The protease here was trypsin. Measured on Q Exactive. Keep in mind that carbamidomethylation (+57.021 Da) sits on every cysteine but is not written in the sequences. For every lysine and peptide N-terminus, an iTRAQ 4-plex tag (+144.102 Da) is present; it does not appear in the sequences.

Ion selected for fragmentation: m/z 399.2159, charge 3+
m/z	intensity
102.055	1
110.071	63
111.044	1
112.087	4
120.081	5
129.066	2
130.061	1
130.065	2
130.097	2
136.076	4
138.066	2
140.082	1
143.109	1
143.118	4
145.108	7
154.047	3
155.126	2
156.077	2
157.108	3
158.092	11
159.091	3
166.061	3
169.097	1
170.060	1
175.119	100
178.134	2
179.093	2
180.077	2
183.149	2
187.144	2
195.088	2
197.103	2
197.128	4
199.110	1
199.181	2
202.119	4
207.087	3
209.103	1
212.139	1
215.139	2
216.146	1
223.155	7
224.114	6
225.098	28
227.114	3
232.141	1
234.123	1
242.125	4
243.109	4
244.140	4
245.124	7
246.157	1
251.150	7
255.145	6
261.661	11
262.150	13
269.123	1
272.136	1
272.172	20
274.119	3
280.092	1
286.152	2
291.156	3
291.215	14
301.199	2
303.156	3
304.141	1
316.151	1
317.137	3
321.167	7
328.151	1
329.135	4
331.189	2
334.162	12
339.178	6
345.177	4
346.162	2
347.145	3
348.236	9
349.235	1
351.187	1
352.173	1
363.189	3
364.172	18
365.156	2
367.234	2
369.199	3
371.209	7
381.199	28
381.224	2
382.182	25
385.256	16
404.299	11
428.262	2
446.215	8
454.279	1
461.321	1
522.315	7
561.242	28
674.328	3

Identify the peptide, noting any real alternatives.
WDDIHLPR
Est. probability: 0.99

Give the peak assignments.
175.119 is y1 | 110.071 is imm. H | 561.242 is b3 | 272.172 is y2 | 385.256 is y3 | 158.092 is y1-NH3 | 261.661 is y4²⁺ | 446.215 is b2 | 223.155 is internal IH-CO | 522.315 is y4 | 145.108 is intact tag | 251.150 is internal IH | 255.145 is y2-NH3 | 112.087 is imm. R-NH3 | 674.328 is b4 | 157.108 is y1-H2O | 159.091 is imm. W | 331.189 is b1